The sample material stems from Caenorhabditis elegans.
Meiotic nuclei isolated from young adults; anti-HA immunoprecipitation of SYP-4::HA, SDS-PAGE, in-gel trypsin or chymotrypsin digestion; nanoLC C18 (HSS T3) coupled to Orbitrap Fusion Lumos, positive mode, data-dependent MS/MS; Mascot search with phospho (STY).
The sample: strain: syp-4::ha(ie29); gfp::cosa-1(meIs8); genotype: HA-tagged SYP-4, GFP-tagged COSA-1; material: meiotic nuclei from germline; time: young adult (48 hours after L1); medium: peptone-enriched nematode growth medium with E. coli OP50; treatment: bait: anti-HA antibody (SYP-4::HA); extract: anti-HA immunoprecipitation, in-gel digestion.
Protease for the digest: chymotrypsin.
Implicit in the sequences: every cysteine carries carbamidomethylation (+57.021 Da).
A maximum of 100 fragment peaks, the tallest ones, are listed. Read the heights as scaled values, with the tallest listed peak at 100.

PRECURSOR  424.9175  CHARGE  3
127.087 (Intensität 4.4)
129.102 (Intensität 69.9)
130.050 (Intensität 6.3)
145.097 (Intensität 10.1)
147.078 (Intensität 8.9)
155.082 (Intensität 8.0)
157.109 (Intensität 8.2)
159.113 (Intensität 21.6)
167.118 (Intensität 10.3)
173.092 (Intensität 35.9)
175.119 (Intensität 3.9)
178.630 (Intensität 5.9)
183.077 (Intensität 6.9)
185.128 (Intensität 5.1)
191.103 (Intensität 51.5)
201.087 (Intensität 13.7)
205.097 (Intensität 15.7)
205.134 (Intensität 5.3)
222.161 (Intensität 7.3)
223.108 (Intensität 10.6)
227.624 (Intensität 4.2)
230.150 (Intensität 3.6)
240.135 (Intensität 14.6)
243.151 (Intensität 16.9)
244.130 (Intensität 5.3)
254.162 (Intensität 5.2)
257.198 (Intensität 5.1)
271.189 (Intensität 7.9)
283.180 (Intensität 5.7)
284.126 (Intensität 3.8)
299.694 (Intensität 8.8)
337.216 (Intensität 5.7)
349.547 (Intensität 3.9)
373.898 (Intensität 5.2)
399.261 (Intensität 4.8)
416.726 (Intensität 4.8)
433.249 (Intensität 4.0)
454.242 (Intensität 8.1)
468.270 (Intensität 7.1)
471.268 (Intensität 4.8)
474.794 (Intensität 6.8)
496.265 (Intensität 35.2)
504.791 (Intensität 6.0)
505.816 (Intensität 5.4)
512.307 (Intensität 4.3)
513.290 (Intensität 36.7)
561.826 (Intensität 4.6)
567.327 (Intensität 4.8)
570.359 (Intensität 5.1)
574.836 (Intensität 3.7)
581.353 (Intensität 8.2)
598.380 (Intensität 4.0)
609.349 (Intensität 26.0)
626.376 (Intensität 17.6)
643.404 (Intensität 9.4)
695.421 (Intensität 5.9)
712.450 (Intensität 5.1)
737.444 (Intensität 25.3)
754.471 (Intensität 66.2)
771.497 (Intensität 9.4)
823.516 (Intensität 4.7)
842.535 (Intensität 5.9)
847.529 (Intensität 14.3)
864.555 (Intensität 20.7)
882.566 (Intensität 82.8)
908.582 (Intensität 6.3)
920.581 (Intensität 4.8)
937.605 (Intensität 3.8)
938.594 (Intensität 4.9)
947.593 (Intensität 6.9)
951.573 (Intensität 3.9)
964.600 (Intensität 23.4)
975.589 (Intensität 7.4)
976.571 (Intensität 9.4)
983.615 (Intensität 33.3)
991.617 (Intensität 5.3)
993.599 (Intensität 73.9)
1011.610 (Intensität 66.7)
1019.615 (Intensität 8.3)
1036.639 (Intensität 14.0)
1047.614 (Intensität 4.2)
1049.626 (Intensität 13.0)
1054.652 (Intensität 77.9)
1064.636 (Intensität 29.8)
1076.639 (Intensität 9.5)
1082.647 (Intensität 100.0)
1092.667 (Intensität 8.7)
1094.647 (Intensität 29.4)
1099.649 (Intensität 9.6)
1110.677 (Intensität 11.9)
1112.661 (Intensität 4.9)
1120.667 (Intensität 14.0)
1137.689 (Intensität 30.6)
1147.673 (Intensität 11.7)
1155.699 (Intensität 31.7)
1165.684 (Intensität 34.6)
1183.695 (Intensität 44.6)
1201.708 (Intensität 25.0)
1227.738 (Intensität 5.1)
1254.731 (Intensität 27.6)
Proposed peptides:
  RRAEIKKEATA [0.99]
Modified residues: none | Elemental formula: C53H97N19O17 | Monoisotopic mass: 1271.7310 Da | Error: -0.2 ppm | Share of listed intensity explained: 56% | Bonds covered: 8 of 10 | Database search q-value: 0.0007 | Protein match: U3 small nucleolar RNA-associated protein 15 homolog (CELE_Y23H5B.5, Q9N477) | Species: Caenorhabditis elegans | Observed mass: 1271.731 Da
Matched peaks: 1082.647 (b9), 882.566 (b7), 1054.652 (a9), 993.599 (b8-18), 1011.610 (b8), 754.471 (b6), 191.103 (y2), 1183.695 (b10), 513.290 (b4), 173.092 (y2-18), 496.265 (b4-17), 1165.684 (b10-18), 983.615 (a8), 1155.699 (a10), 1064.636 (b9-18), 609.349 (b5-17), 737.444 (b6-17), 864.555 (b7-18), 626.376 (b5), 201.087 (int AE), 157.109 (b2(2+)), 183.077 (int AE-18), 244.130 (y3-18), 257.198 (int KK), 598.380 (a5)